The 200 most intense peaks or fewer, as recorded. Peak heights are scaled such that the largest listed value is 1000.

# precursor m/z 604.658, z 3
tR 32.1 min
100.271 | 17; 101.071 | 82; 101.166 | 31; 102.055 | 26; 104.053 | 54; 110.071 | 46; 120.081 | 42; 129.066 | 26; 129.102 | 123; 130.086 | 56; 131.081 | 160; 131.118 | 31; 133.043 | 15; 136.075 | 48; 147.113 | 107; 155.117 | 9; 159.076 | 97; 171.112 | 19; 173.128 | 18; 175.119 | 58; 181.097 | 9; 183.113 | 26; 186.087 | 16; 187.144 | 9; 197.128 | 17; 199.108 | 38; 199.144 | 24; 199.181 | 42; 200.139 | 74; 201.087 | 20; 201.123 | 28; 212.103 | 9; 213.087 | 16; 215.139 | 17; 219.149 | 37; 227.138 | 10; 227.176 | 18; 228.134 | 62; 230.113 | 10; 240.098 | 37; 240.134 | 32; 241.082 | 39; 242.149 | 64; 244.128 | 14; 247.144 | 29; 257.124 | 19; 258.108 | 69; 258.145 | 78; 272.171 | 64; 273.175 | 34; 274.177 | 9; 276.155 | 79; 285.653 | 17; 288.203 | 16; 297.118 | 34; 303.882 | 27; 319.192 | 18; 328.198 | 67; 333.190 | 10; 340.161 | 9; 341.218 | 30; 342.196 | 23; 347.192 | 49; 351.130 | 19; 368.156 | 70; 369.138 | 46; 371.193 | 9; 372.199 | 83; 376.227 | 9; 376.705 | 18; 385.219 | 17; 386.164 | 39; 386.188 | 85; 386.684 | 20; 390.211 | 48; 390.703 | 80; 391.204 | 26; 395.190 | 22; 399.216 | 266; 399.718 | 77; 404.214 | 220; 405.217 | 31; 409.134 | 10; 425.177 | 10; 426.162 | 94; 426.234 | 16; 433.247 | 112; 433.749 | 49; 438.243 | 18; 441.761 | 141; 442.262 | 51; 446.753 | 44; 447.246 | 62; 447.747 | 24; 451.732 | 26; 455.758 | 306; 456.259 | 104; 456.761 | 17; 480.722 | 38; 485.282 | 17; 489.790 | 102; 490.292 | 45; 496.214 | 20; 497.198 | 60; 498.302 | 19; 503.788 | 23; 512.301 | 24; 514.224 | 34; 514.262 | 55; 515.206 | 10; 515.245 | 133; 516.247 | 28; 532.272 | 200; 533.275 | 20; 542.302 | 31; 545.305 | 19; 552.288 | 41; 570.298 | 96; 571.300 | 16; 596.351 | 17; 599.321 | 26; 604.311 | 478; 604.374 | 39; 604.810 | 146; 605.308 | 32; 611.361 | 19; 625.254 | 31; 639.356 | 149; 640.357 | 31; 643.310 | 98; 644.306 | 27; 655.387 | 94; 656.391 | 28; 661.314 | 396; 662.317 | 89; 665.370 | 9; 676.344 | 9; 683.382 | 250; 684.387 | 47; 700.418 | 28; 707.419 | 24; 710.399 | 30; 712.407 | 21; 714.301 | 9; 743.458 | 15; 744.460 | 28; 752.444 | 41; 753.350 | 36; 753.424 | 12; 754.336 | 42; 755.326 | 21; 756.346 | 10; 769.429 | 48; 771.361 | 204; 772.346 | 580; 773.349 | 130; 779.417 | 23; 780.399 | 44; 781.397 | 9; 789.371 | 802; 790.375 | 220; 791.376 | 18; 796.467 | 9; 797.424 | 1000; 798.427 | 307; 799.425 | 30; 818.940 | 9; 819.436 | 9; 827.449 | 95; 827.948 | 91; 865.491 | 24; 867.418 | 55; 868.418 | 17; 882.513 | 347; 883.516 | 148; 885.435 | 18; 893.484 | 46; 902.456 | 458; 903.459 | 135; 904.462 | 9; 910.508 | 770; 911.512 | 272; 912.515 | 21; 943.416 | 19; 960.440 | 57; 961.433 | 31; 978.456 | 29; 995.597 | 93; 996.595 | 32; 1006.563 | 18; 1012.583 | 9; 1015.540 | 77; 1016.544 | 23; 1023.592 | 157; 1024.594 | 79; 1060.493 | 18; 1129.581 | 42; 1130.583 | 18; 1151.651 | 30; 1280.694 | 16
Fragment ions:
- y(1) +K, 147.113
- y(2) +E, 276.155
- y(3) +A, 347.192
- y(4) +G, 404.214
- y(5) +Q, 532.272
- y(6) +E, 661.314
- y(7) +Q, 789.371
- y(7) 2+, 395.190
- y(8) +L, 902.456
- y(8) 2+, 451.732
- y(9) +L, 1015.540
- y(10) +N, 1129.581
- y(15) 2+, 827.449
- b(2) +SA, 159.076
- b(4) +GR, 372.199
- b(6) +PT, 570.298
- b(6) 2+, 285.653
- b(7) +I, 683.382
- b(7) 2+, 342.196
- b(8) +N, 797.424
- b(8) 2+, 399.216
- b(9) +L, 910.508
- b(9) 2+, 455.758
- b(10) +L, 1023.592
- b(10) 2+, 512.301
- b(11) +Q, 1151.651
- b(12) +E, 1280.694
- y(1)-H2O, 129.102
- y(1)-NH3, 130.086
- y(2)-H2O, 258.145
- y(5)-H2O, 514.262
- y(5)-NH3, 515.245
- y(6)-H2O, 643.310
- y(7)-H2O, 771.361
- y(7)-NH3, 772.346
- y(7)-H2O 2+, 386.188
- y(8)-NH3, 885.435
- y(15)-NH3 2+, 818.940
- b(6)-H2O, 552.288
- b(7)-H2O, 665.370
- b(7)-H2O 2+, 333.190
- b(8)-H2O, 779.417
- b(8)-NH3, 780.399
- b(8)-H2O 2+, 390.211
- b(8)-NH3 2+, 390.703
- b(9)-NH3, 893.484
- b(9)-H2O 2+, 446.753
- b(9)-NH3 2+, 447.246
- b(10)-NH3, 1006.563
- b(10)-NH3 2+, 503.788
- a(2), 131.081
- a(6), 542.302
- a(7), 655.387
- a(8), 769.429
- a(9), 882.513
- a(10), 995.597
- int AG, 129.066
- int PT-CO, 171.112
- int PT-H2O, 181.097
- int QG, 186.087
- int TI-CO, 187.144
- int TI-H2O, 197.128
- int PT, 199.108
- int LL-CO, 199.181
- int IN-CO, 200.139
- int AE, 201.087
- int TI, 215.139
- int LL, 227.176
- int IN, 228.134
- int QE-CO, 230.113
- int QE-H2O, 240.098
- int LQ, 242.149
- int QGA, 257.124
- int QE, 258.108
- int INL, 341.218
- int QEQ-H2O, 368.156
- int LQE, 371.193
- int QEQ, 386.164
- int PTIN, 426.234
- int TINL, 442.262
- imm. Q, 101.071
- imm. E, 102.055
- b(8)-NH3 2+ M+1, 391.204
- b(8) 2+ M+1, 399.718
- y(4) M+1, 405.217
- b(9)-NH3 2+ M+1, 447.747
- b(9) 2+ M+1, 456.259
- b(9) 2+ M+2, 456.761
- y(5)-NH3 M+1, 516.247
- y(5) M+1, 533.275
- b(6) M+1, 571.300
- a(7) M+1, 656.391
- y(6) M+1, 662.317
- b(7) M+1, 684.387
- y(7)-NH3 M+1, 773.349
- b(8)-NH3 M+1, 781.397
- y(7) M+1, 790.375
- y(7) M+2, 791.376
- b(8) M+1, 798.427
- b(8) M+2, 799.425
- y(15)-NH3 2+ M+1, 819.436
- y(15) 2+ M+1, 827.948
- a(9) M+1, 883.516
- y(8) M+1, 903.459
- y(8) M+2, 904.462
- b(9) M+1, 911.512
- b(9) M+2, 912.515
- a(10) M+1, 996.595
- y(9) M+1, 1016.544
- b(10) M+1, 1024.594
- y(10) M+1, 1130.583
Proposed sequence: SAGRPTINLLQEQGAEK
P(correct): 99%
Alternative assignments: none
Modified residues: none
Monoisotopic mass: 1810.9537 Da
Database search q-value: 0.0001
Measured neutral mass: 1810.952 Da

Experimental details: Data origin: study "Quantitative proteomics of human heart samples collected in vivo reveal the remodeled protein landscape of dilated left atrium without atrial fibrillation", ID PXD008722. The analysed material came from Homo sapiens. For digestion, trypsin was used. The mass spectrometer used was Q Exactive, with HCD as the fragmentation method.